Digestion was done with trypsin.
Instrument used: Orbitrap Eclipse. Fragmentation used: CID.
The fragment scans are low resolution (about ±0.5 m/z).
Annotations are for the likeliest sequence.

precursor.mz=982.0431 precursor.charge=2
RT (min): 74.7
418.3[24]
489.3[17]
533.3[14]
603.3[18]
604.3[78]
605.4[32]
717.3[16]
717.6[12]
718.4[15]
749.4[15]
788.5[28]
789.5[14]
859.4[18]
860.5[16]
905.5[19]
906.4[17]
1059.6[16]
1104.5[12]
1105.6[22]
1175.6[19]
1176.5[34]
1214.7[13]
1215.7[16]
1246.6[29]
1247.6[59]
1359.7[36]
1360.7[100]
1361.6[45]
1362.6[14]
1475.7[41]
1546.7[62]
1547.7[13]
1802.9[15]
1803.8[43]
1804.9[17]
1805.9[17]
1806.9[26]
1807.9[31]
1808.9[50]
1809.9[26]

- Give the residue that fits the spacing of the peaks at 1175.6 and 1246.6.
  The spacing of 71.0 matches alanine (A), whose residue mass is 71.0.

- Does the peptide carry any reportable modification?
  Affirmative: a TMTpro tag on the N-terminus.

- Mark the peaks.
  * 418.3 = b(1)
* 489.3 = b(2)
* 533.3 = y(5)
* 604.3 = b(3)
* 605.4 = b(3) iso1
* 717.3 = b(4)
* 749.4 = y(7)
* 788.5 = b(5)
* 789.5 = b(5) iso1
* 859.4 = b(6)
* 905.5 = y(9)
* 1104.5 = y(11)
* 1175.6 = y(12)
* 1214.7 = b(10)
* 1246.6 = y(13)
* 1359.7 = y(14)

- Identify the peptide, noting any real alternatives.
  - [TMTpro]-LADIAAQAGVSEATVSR	99%

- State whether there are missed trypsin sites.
  No missed cleavages.

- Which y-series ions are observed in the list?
  y5, y7, y9, y11, y12, y13 and y14.

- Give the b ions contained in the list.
  b1, b2, b3, b4, b5, b6 and b10.